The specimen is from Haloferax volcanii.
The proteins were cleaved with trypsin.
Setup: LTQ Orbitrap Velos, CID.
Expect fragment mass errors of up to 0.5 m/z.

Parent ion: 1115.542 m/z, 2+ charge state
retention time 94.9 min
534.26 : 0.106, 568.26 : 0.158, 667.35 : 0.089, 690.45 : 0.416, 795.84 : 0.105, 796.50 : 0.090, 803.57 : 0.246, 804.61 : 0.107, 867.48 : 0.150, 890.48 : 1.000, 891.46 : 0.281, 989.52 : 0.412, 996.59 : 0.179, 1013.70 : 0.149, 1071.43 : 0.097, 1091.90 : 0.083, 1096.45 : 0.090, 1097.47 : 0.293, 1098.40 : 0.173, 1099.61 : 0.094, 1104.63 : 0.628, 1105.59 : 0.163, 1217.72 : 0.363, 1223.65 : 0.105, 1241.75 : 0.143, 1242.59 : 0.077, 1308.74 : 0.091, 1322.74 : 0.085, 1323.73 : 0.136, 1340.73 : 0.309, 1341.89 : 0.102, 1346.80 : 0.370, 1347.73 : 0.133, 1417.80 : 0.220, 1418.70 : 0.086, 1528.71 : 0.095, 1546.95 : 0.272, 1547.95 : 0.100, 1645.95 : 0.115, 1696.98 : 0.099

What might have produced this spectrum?
QLDLDVEAEIDVSLGVDDER
Match confidence: confident, 99%

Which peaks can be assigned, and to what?
534.26 is y4; 690.45 is y6; 803.57 is y7; 890.48 is y8; 989.52 is y9; 1104.63 is y10; 1217.72 is y11; 1346.80 is y12; 1417.80 is y13; 1546.95 is y14; 1645.95 is y15; 1013.70 is b9; 1241.75 is b11; 1340.73 is b12; 1696.98 is b16; 568.26 is b5-NH3; 667.35 is b6-NH3; 796.50 is b7-NH3; 867.48 is b8-NH3; 996.59 is b9-NH3; 1223.65 is b11-H2O; 1322.74 is b12-H2O; 1323.73 is b12-NH3; 804.61 is y7 13C; 891.46 is y8 13C; 1105.59 is y10 13C; 1242.59 is b11 13C; 1341.89 is b12 13C; 1347.73 is y12 13C; 1418.70 is y13 13C; 1547.95 is y14 13C